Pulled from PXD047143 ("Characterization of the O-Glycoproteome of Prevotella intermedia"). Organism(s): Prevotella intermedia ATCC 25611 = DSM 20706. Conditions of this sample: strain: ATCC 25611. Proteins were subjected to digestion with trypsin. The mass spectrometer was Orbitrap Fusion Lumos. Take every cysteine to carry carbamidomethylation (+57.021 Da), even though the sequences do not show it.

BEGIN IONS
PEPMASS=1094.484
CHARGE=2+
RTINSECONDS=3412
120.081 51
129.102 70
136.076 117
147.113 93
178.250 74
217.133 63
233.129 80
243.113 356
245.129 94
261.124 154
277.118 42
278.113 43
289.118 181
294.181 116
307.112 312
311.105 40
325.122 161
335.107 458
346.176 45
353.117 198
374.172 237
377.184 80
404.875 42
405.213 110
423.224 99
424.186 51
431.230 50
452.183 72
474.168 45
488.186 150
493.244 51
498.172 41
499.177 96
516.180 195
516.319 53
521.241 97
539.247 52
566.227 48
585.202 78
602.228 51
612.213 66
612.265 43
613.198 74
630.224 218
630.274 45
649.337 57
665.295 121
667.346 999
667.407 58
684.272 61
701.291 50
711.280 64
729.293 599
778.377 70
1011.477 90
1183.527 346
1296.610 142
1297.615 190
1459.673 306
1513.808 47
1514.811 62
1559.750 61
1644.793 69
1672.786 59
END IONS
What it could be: {"[+42.0106]-M[+15.9949]YYNVYIGDNTEPFEFK": "likely"}
Assigned peaks:
m/z 120.081: imm(F)
m/z 129.102: y1-H2O
m/z 136.076: imm(Y)
m/z 147.113: y1
m/z 217.133: int(PF-CO)
m/z 245.129: int(PF)
m/z 277.118: int(FE)
m/z 278.113: int(YN)
m/z 289.118: b2-CH4SO
m/z 294.181: y2
m/z 325.122: a2
m/z 335.107: b2-H2O
m/z 353.117: b2
m/z 374.172: int(EPF)
m/z 377.184: int(YNV)
m/z 405.213: y3-H2O
m/z 423.224: y3
m/z 424.186: int(FEF)
m/z 452.183: b3-CH4SO
m/z 488.186: a3
m/z 498.172: b3-H2O
m/z 516.180: b3
m/z 521.241: int(PFEF)
m/z 566.227: b4-CH4SO
m/z 602.228: a4
m/z 612.213: b4-H2O
m/z 613.198: b4-NH3
m/z 630.224: b4
m/z 649.337: y5-H2O
m/z 665.295: b5-CH4SO
m/z 667.346: y5
m/z 711.280: b5-H2O
m/z 729.293: b5
m/z 778.377: y6-H2O
m/z 1011.477: y8
m/z 1183.527: y10
m/z 1296.610: y11
m/z 1297.615: y11 iso1
m/z 1459.673: y12
m/z 1672.786: y14